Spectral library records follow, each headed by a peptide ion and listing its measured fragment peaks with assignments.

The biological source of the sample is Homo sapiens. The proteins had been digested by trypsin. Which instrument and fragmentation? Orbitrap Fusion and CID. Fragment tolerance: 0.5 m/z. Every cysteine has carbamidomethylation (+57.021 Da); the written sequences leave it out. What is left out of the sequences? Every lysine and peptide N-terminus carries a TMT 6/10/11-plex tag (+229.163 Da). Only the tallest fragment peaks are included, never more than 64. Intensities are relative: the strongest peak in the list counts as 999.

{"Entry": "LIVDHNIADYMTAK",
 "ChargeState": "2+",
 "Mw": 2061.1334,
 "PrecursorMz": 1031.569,
 "mz": [1908.24,1905.85,1833.90,1720.81,1627.16,1607.77,1598.76,1509.58,1508.63,1507.66,1500.47,1394.67,1393.68,1392.65,1384.78,1314.19,1299.47,1256.77,1255.53,1221.66,1220.52,1215.30,1202.04,1182.14,1149.71,1146.72,1141.87,1138.30,1122.24,1105.46,1099.40,1023.05,1014.62,1013.55,1012.08,1010.33,999.93,998.80,991.27,988.76,987.49,960.68,954.87,945.91,945.06,942.45,922.42,921.61,860.82,858.23,843.46,842.52,808.46,761.58,696.24,672.19,671.26,670.39,555.33,548.30,457.20,456.20,376.20,343.11],
 "intensity": [92,66,57,178,65,176,83,54,120,58,79,141,999,290,58,83,59,83,70,224,84,276,82,189,83,238,310,89,97,57,75,181,139,857,261,258,132,72,55,106,83,88,58,70,173,75,133,113,92,69,185,340,91,55,74,128,216,603,88,62,56,254,64,159],
 "annotation": ["","","","","","","b12-NH3","","","y11","","","","y10","","","","","y9","","b9","","","","","","y8","","","b8","","","","","","","","","","","","","","","","","","b6","y13++","","y5 isotope","y5","b12++","","","","b4 isotope","b4","b3","y3","b2 isotope","b2","y1","b1"]}
Assignment confidence: very high

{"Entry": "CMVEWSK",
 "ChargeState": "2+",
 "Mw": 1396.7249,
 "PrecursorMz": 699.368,
 "mz": [1244.55,1243.47,1242.55,1241.59,1240.57,1239.57,1169.47,1168.59,1040.47,1022.42,1009.47,1008.49,935.37,924.50,896.04,878.58,877.50,841.62,831.76,807.10,783.81,779.69,778.40,768.60,763.43,758.31,749.34,747.37,745.90,734.41,726.72,722.39,721.40,693.17,690.37,688.71,687.65,686.98,686.38,684.61,683.34,681.42,677.66,675.23,669.16,668.05,667.34,660.99,653.69,652.29,651.35,649.34,642.93,620.30,602.98,586.22,521.22,502.47,493.32,463.30,390.14,376.24,362.14,230.12],
 "intensity": [92,193,446,347,454,102,67,126,95,126,71,280,162,74,174,96,185,108,82,66,68,72,379,75,85,73,602,693,76,71,71,77,71,115,272,117,77,86,138,207,142,119,143,80,83,187,999,86,94,581,139,500,114,409,72,95,219,75,74,234,248,213,122,70],
 "annotation": ["","","","","","","","","","b6","y6 isotope","y6","b5","","","y5 isotope","y5","","","","","","y4","","","","b4","","","","","","a4","","parent-H2O++","","","","","","","","","","","","","","","","","y3","","b3","","","b2","","a2","y2","b1","y1","a1",""]}
Assignment confidence: very high